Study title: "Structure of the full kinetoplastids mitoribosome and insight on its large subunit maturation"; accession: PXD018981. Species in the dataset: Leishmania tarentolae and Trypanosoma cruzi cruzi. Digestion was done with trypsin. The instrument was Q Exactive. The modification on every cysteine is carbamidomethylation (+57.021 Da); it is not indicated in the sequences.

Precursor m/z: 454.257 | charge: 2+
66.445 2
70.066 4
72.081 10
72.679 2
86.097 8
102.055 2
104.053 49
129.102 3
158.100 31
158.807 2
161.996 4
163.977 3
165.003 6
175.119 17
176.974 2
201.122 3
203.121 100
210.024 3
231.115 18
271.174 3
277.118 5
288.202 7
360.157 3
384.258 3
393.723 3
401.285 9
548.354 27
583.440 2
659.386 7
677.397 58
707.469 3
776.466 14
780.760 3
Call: MVEFLLR
Conf.: 99%
Lower-ranked matches: none close
Molecular formula: C42H70N10O10S
Monoisotopic mass: 906.4997 Da
Source protein: Uncharacterized protein (Tc00.1047053511445.130, Q4DIY1)
Location: 378-384
Organism: Trypanosoma cruzi
Neutral mass: 906.499 Da
Order taken from the database: none
Labelled peaks:
175.12: y1
288.20: y2
401.29: y3
548.35: y4
677.40: y5
776.47: y6
231.12: b2
360.16: b3
271.17: y2-NH3
384.26: y3-NH3
659.39: y5-H2O
203.12: a2
277.12: int EF
72.08: imm. V
86.10: imm. L/I
102.06: imm. E
104.05: imm. M